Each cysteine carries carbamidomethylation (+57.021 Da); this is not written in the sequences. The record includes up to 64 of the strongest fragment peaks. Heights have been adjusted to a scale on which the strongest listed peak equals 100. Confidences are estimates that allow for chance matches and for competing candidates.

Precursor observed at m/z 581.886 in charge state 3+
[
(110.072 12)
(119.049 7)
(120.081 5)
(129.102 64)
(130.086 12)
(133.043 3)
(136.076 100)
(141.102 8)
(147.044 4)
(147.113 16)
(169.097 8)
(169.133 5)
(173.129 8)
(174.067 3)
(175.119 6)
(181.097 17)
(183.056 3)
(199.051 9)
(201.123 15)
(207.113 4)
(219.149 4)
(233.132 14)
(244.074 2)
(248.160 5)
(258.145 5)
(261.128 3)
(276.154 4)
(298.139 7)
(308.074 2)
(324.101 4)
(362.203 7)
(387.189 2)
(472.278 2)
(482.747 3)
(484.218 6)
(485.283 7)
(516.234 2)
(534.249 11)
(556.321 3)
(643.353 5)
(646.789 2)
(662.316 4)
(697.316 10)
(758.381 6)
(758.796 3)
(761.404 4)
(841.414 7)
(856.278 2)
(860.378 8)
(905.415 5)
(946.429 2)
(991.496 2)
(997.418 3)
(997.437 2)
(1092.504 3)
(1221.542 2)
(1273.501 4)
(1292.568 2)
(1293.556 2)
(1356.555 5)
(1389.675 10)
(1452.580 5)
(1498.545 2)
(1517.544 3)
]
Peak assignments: Imm-Y = 136.076, y1-H2O = 129.102, y1 = 147.113, Imm-H = 110.072, y1-NH3 = 130.086, y5 = 534.249, y6 = 697.316, y7 = 860.378, y3 = 362.203, y2 = 248.160, y11-CH4SO = 1356.555, b2 = 324.101, Imm-C(cam) = 133.043, y8 = 997.437
Candidate: YCM[Oxidation]M[Oxidation]EHYYGDNTK
Match confidence: confident, 99%
Mods: oxidation on M3 and oxidation on M4; Chemical formula: C73H102N18O26S3; Cleavages seen: 8 of 12; Observed mass: 1742.636 Da; Stretches of unproven order: Y1-C2, M3-E5, G9-D10

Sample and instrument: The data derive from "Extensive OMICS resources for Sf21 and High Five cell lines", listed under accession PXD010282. Organisms in this study: Spodoptera frugiperda and Trichoplusia ni. Conditions of this sample: strain: Sf21; material: cells; extract: tryptic peptides, high pH reversed-phase prefractionated; method: MaxQuant Andromeda peak list, HCD FTMS. The peptides result from digestion with trypsin. The software merged each recognised isotope cluster into one peak at charge 1.